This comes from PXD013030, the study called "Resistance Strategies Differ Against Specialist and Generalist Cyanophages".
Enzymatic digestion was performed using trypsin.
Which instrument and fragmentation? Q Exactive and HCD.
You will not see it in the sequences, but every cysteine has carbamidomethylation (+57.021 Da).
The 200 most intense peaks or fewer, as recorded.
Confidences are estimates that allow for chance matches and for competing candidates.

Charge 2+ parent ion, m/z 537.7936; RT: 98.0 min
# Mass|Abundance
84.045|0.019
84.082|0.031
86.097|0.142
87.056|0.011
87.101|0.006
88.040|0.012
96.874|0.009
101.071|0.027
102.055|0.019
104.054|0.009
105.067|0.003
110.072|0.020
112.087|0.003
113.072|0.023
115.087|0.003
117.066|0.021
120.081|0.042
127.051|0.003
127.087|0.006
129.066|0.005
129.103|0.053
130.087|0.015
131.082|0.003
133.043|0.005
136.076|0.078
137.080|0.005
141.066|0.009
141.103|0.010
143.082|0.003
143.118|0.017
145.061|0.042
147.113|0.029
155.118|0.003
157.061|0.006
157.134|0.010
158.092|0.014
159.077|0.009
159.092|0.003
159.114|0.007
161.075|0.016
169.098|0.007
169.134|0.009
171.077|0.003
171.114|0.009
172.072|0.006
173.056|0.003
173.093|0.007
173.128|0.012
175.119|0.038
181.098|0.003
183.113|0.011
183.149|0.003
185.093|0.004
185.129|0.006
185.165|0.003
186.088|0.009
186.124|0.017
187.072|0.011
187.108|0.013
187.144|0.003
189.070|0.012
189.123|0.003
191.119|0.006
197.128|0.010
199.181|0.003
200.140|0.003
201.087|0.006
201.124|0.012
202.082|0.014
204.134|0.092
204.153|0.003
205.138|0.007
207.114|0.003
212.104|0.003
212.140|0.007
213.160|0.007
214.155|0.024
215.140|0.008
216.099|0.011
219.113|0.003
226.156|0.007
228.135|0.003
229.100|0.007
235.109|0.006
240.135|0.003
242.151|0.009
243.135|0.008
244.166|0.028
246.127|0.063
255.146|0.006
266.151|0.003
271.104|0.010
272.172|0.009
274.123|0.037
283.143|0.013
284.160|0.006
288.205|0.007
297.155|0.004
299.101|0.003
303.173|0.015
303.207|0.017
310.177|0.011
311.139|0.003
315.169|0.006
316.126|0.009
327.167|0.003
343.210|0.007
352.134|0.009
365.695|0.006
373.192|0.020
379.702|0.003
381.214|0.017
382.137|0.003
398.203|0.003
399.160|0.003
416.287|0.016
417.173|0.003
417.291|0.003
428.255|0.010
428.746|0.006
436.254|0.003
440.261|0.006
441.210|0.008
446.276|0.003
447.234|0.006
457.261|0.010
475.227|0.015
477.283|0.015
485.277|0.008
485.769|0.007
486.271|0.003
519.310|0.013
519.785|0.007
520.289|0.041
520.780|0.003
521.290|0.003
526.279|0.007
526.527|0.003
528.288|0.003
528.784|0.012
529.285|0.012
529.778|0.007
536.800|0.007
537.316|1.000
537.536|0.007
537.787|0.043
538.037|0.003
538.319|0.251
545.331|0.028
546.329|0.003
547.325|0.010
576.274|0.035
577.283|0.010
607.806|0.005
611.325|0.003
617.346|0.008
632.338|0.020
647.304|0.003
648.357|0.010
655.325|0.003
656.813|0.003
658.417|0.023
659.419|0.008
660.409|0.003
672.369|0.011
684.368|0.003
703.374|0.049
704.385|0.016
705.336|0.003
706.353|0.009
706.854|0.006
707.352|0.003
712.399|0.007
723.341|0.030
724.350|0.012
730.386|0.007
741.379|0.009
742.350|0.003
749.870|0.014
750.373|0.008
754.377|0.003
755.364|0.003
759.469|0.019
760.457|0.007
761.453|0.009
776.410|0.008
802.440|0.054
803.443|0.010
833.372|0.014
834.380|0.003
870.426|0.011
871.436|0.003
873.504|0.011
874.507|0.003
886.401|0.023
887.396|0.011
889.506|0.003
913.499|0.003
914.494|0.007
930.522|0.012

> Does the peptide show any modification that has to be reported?
Negative.

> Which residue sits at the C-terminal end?
Lysine, symbol K.

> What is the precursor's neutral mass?
M = (m/z − 1.00728) × 2 = 1073.573 Da.

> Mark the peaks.
* 84.045 = immonium E-H2O
* 84.082 = immonium K-NH3
* 86.097 = immonium L/I
* 87.056 = immonium N
* 87.101 = immonium L/I isotope
* 102.055 = immonium E
* 117.066 = a2
* 127.051 = b2-H2O
* 129.103 = y1-H2O
* 130.087 = y1-NH3
* 145.061 = b2
* 147.113 = y1
* 186.124 = y2-H2O
* 187.108 = y2-NH3
* 202.082 = b3
* 204.134 = y2
* 205.138 = y2 isotope
* 299.101 = b4-NH3
* 316.126 = b4
* 399.160 = b5-H2O
* 416.287 = y4
* 417.173 = b5
* 417.291 = y4 isotope
* 428.255 = y8-H2O++
* 428.746 = y8-NH3++
* 485.277 = y10-H2O++
* 485.769 = y10-NH3++
* 486.271 = y10-NH3++ isotope
* 528.784 = precursor-H2O++
* 529.285 = precursor-NH3++
* 545.331 = y5
* 546.329 = y5 isotope
* 658.417 = y6
* 659.419 = y6 isotope
* 754.377 = b8-H2O
* 755.364 = b8-NH3
* 759.469 = y7
* 873.504 = y8
* 874.507 = y8 isotope
* 913.499 = y9-NH3
* 930.522 = y9

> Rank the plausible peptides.
  SGGNTLELVGK [confident]